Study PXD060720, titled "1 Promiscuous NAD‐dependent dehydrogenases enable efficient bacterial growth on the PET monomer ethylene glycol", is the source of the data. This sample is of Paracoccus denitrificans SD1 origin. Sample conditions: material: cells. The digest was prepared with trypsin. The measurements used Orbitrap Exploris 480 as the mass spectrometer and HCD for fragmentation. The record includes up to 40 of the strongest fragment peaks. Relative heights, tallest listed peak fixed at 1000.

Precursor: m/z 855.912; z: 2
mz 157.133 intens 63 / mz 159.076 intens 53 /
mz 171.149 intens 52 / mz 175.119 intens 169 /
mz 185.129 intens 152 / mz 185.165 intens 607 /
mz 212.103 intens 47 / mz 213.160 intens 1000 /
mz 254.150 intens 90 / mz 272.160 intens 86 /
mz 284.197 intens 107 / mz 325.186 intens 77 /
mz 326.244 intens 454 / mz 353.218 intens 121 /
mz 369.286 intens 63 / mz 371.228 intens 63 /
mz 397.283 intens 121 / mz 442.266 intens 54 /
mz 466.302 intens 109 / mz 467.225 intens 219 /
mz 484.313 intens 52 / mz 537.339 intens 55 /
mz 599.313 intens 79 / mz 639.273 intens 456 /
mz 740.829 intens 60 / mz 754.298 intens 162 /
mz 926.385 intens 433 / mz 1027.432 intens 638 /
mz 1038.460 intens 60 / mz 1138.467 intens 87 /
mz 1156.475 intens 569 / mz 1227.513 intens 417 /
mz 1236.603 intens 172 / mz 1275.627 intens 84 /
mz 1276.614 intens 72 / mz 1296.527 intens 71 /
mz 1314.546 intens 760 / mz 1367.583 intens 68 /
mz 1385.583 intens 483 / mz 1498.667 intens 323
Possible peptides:
1. LVLASAETATDGDYER [99%]
PTMs: none; Molecular formula: C72H115N19O29; Source protein: Aminopeptidase N (Pden_4053, A1B9C5); Protein positions: 264-279; Taxon: Paracoccus denitrificans; Measured neutral mass: 1709.809 Da
Fragment matches: 213.160 (b2) | 1314.546 (y12) | 1027.432 (y9) | 185.165 (a2) | 1156.475 (y10) | 1385.583 (y13) | 639.273 (y5) | 326.244 (b3) | 926.385 (y8) | 1227.513 (y11) | 1498.667 (y14) | 467.225 (y3) | 175.119 (y1) | 754.298 (y6) | 185.129 (int LA) | 397.283 (b4) | 466.302 (b5-H2O) | 284.197 (int VLA) | 254.150 (int LAS-H2O) | 1138.467 (y10-H2O) | 272.160 (int LAS) | 1296.527 (y12-H2O) | 1367.583 (y13-H2O) | 157.133 (int LA-CO) | 371.228 (int VLAS) | 369.286 (a4) | 740.829 (y14-H2O²⁺) | 537.339 (b6-H2O) | 159.076 (int AS) | 484.313 (b5)